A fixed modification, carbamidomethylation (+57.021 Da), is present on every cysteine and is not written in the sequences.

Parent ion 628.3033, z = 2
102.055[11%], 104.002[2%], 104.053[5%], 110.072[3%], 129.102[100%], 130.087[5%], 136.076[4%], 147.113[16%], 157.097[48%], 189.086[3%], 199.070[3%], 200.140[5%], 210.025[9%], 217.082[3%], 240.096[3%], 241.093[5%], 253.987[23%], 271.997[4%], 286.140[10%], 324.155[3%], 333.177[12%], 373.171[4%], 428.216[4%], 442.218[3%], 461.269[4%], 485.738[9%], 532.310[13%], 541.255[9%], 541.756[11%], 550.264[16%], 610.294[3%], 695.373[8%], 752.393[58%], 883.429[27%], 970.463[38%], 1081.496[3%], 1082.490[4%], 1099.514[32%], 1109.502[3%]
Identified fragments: 147.113 -> y1+ +K; 333.177 -> y3+ +GE; 461.269 -> y4+ +K; 532.310 -> y5+ +A; 695.373 -> y6+ +Y; 752.393 -> y7+ +G; 883.429 -> y8+ +M; 442.218 -> y8++; 970.463 -> y9+ +S; 485.738 -> y9++; 1099.514 -> y10+ +E; 550.264 -> y10++; 157.097 -> b2+ +GV; 286.140 -> b3+ +E; 373.171 -> b4+ +S; 1109.502 -> b11+; 130.087 -> y1-NH3+; 1081.496 -> y10-H2O+; 1082.490 -> y10-NH3+; 541.255 -> y10-H2O++; 129.102 -> a2+; 189.086 -> ES-CO internal; 199.070 -> ES-H2O internal; 200.140 -> AK internal; 217.082 -> ES internal; 102.055 -> immonium E; 104.053 -> immonium M; 136.076 -> immonium Y; 541.756 -> y10-H2O++ 13C
Ranked matches:
1. GVESMGYAKGEK, probability 0.99
Monoisotopic mass: 1254.5914 Da
Bonds covered: 9 of 11
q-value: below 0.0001
Protein: Protein hu-li tai shao (hts, Q02645)
Species: Drosophila melanogaster

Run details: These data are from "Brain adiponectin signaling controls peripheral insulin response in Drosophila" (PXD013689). Organism(s): Drosophila melanogaster. Sample details: material: whole larvae lysate; extract: anti-Myc immunoprecipitation. Protease used: trypsin. Source instrument: Q Exactive.